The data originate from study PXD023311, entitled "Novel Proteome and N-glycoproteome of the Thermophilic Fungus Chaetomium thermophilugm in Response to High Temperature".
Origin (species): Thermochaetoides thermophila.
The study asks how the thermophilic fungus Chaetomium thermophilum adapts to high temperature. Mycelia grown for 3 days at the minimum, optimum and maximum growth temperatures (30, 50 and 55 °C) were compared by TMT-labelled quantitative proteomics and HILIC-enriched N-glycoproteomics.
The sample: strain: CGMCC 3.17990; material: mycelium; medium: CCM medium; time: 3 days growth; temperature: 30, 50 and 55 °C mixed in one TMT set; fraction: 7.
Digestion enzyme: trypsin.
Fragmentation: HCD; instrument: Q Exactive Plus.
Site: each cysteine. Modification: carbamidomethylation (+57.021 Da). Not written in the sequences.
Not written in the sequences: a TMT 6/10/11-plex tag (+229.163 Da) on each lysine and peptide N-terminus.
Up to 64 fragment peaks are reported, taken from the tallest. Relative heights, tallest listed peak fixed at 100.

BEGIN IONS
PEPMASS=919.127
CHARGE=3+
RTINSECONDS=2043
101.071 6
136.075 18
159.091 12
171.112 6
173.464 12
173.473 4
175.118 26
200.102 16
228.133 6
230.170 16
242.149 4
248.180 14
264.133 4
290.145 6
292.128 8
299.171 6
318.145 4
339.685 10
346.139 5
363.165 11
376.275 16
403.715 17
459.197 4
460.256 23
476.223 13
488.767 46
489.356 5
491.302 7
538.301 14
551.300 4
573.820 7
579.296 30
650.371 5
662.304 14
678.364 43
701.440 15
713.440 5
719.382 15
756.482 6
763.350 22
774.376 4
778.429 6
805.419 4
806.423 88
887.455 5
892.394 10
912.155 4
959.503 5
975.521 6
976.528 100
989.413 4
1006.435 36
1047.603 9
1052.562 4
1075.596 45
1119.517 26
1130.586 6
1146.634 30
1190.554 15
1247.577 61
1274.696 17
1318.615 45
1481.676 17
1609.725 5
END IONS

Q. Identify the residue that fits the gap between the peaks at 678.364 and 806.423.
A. Delta = 128.059; match: glutamine (Q) (residue mass 128.059).

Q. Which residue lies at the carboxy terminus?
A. R (arginine).

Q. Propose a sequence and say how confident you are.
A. EGYVQLGVAQYAGALNETWWDR - 99%

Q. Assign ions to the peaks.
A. 976.53 is b7; 806.42 is b5; 1247.58 is y10; 1318.62 is y11; 1075.60 is b8; 678.36 is b4; 1006.44 is y7; 1146.63 is b9; 579.30 is b3; 175.12 is y1; 1119.52 is y8; 763.35 is y5; 136.08 is imm. Y; 1274.70 is b10; 1481.68 is y12; 200.10 is AQ internal; 230.17 is cleaved tag; 1190.55 is y9; 662.30 is y4; 476.22 is y3; 159.09 is imm. W; 363.17 is AQY internal; 892.39 is y6; 1047.60 is a8; 292.13 is QY internal; 171.11 is LG internal; 228.13 is VQ internal; 299.17 is QLG internal; 290.15 is y2; 101.07 is imm. Q; 778.43 is a5; 959.50 is b7-NH3; 650.37 is a4; 1609.73 is y13; 242.15 is QL internal; 264.13 is QY-CO internal; 551.30 is a3; 989.41 is y7-NH3; 459.20 is y3-NH3

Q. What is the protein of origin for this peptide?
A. Aminopeptidase-like protein (CTHT_0065300, G0SG74, Chaetomium thermophilum), residues 151 to 172.

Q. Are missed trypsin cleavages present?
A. No site was missed.

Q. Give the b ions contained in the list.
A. b3, b4, b5, b7, b8, b9 and b10.

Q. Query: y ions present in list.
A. y1, y2, y3, y4, y5, y6, y7, y8, y9, y10, y11, y12 and y13.